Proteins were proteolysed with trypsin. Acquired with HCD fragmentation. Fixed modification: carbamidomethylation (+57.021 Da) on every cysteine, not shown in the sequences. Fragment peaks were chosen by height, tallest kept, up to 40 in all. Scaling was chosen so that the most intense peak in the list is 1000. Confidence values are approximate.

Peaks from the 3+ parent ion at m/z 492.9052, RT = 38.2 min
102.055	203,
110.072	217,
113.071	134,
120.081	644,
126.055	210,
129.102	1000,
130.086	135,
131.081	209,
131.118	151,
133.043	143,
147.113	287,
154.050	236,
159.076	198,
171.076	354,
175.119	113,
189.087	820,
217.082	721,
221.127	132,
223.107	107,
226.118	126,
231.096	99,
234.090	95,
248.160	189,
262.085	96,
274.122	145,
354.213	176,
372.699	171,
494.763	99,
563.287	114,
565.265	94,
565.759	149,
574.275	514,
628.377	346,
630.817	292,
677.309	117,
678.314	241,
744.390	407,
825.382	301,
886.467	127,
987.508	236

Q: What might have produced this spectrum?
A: SEICTEEPQKQK
Confidence: 99%
Next best: n/a

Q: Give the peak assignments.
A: 102.055 [imm(E)]; 129.102 [y1-H2O]; 130.086 [y1-NH3]; 133.043 [imm(C(cam))]; 147.113 [y1]; 189.087 [a2]; 217.082 [b2]; 354.213 [internal PQK]; 565.265 [y9-H2O²⁺]; 565.759 [y9-NH3²⁺]; 574.275 [y9²⁺]; 628.377 [y5]; 630.817 [y10²⁺]; 886.467 [y7]; 987.508 [y8]

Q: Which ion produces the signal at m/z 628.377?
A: m/z 628.377 = y5; the last 5 residues (PQKQK), charge 1+.

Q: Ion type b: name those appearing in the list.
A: b2.

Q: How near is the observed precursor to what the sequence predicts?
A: Calculation gives m/z 492.9048, hence an error of +0.8 ppm.

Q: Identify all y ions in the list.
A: y1, y5, y7, y8, y9 and y10.